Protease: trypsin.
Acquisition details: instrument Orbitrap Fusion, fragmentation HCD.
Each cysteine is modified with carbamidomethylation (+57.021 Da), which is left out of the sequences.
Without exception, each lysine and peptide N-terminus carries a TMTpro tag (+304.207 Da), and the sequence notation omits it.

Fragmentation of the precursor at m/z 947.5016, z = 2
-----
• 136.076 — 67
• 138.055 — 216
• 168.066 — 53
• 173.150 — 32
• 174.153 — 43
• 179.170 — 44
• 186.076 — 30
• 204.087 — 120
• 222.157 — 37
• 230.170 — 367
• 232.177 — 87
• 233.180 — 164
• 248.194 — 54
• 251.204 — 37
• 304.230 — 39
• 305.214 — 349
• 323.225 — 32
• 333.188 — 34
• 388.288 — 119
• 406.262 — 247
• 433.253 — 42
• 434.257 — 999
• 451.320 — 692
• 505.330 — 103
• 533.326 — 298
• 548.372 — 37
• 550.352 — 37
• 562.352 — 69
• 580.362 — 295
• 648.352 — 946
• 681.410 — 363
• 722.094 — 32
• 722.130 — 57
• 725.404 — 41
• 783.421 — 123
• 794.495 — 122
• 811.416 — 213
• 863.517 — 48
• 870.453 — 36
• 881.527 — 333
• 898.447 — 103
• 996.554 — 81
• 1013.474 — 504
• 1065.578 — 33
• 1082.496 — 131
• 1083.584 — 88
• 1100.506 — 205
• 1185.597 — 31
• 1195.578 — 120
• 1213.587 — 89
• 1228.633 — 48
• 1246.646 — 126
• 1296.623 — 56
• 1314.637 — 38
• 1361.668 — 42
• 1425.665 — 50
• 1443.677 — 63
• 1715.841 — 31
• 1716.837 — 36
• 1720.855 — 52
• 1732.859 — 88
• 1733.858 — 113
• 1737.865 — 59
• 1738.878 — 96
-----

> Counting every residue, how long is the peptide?
The peptide is 11 residues long.

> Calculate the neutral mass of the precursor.
Applying (m/z − 1.00728) × 2 yields 1892.989 Da.

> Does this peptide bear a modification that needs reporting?
No, nothing to report.

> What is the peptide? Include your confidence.
EVDYSDSLTEK, near certain

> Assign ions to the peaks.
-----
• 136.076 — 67 imm Y
• 138.055 — 216 ?
• 168.066 — 53 ?
• 173.150 — 32 ?
• 174.153 — 43 ?
• 179.170 — 44 ?
• 186.076 — 30 ?
• 204.087 — 120 ?
• 222.157 — 37 ?
• 230.170 — 367 ?
• 232.177 — 87 ?
• 233.180 — 164 ?
• 248.194 — 54 ?
• 251.204 — 37 ?
• 304.230 — 39 ?
• 305.214 — 349 cleaved tag
• 323.225 — 32 ?
• 333.188 — 34 ?
• 388.288 — 119 ?
• 406.262 — 247 a1
• 433.253 — 42 ?
• 434.257 — 999 b1
• 451.320 — 692 y1
• 505.330 — 103 a2
• 533.326 — 298 b2
• 548.372 — 37 ?
• 550.352 — 37 ?
• 562.352 — 69 y2-H2O
• 580.362 — 295 y2
• 648.352 — 946 b3
• 681.410 — 363 y3
• 722.094 — 32 ?
• 722.130 — 57 ?
• 725.404 — 41 ?
• 783.421 — 123 a4
• 794.495 — 122 y4
• 811.416 — 213 b4
• 863.517 — 48 y5-H2O
• 870.453 — 36 a5
• 881.527 — 333 y5
• 898.447 — 103 b5
• 996.554 — 81 y6
• 1013.474 — 504 b6
• 1065.578 — 33 y7-H2O
• 1082.496 — 131 b7-H2O
• 1083.584 — 88 y7
• 1100.506 — 205 b7
• 1185.597 — 31 a8
• 1195.578 — 120 b8-H2O
• 1213.587 — 89 b8
• 1228.633 — 48 y8-H2O
• 1246.646 — 126 y8
• 1296.623 — 56 b9-H2O
• 1314.637 — 38 b9
• 1361.668 — 42 y9
• 1425.665 — 50 b10-H2O
• 1443.677 — 63 b10
• 1715.841 — 31 ?
• 1716.837 — 36 ?
• 1720.855 — 52 ?
• 1732.859 — 88 ?
• 1733.858 — 113 ?
• 1737.865 — 59 ?
• 1738.878 — 96 ?
-----

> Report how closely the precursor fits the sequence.
From the calculated m/z, 947.5005, an error of +1.2 ppm follows.

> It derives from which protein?
SWI/SNF-related matrix-associated actin-dependent regulator of chromatin subfamily A member 4 (Smarca4, Q8K1P7), residues 1343 to 1353 (not unique: other genes encoding it, 1).